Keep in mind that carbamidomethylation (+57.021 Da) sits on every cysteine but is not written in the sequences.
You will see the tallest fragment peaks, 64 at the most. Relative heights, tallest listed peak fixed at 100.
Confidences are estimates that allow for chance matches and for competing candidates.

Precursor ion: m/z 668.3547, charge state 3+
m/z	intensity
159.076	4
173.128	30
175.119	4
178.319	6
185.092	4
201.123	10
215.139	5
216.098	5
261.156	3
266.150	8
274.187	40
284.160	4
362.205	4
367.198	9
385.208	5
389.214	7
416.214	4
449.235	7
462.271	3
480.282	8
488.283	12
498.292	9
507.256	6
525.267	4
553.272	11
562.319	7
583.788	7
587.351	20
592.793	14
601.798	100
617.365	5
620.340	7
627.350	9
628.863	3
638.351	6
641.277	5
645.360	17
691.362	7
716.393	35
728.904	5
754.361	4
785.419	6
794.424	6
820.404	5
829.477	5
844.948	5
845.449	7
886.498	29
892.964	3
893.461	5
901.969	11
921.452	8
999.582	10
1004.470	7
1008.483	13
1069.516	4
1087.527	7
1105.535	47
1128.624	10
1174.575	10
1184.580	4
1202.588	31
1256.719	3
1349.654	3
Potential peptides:
1. SLNTMAEKELGIEVVDVR (prob. 99%)
PTMs: none; Monoisotopic mass: 2002.0405 Da; Precursor mass error: +0.9 ppm; Matched intensity: 41%; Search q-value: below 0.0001; Observed mass: 2002.042 Da; Order not shown by the fragments: S1-L2, A6-E7
Matched peaks: y2 (274.187), y6 (716.393), a2 (173.128), y8 (886.498), y5 (587.351), y4 (488.283), y16++ (901.969), b2 (201.123), y9 (999.582), y10 (1128.624), b11 (1174.575), b9 (1004.470), y15++ isotope (845.449), y3 (389.214), y14++ (794.424), y14-H2O++ (785.419), y7 (829.477), y13++ (728.904), y15++ (844.948), y16-NH3++ (893.461), int. NT (216.098), y1 (175.119), b4 (416.214), y16-H2O++ (892.964), y11 (1256.719), y11++ (628.863)

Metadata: Experimental condition: organism: Homo sapiens; method: Orbitrap Fusion Lumos, trypsin digest, EThcD. Digestion protease: trypsin. The spectra were recorded with HCD fragmentation.